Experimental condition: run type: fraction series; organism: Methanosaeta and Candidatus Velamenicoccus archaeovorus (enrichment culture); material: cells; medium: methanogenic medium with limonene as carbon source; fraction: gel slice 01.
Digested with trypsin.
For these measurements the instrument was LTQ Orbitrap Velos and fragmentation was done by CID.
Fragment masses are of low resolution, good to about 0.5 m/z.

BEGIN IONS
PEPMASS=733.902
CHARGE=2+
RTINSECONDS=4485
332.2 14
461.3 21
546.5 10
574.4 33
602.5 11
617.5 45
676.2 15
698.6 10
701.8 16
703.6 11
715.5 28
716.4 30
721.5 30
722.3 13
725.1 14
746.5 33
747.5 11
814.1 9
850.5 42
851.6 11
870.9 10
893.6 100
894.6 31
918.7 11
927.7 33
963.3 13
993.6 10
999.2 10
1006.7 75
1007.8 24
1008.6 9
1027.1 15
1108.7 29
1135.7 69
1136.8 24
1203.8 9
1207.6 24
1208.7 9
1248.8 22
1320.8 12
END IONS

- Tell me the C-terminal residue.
  K, that is, lysine.

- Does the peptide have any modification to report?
  Yes, this peptide carries oxidation on M1.

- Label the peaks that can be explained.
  [(617.5, "y5"), (746.5, "y6 +E"), (893.6, "y7 +F"), (1006.7, "y8 +L"), (1135.7, "y9 +E"), (1248.8, "y10 +L"), (332.2, "b3 +M(+15.99)AL"), (461.3, "b4 +E"), (574.4, "b5 +L"), (721.5, "b6 +F"), (850.5, "b7 +E"), (1207.6, "b10 +PFI"), (1320.8, "b11 +I"), (725.1, "p-H2O(2+)"), (722.3, "b6 13C"), (747.5, "y6 13C"), (851.6, "b7 13C"), (894.6, "y7 13C"), (1007.8, "y8 13C"), (1136.8, "y9 13C"), (1208.7, "b10 13C")]

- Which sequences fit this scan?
  M(+15.99)ALELFEPFIIK - confident, 99%

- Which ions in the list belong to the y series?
  y5, y6, y7, y8, y9 and y10.

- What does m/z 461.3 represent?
  m/z 461.3 is labelled b4, which refers to the first 4 residues (MALE), charge 1+.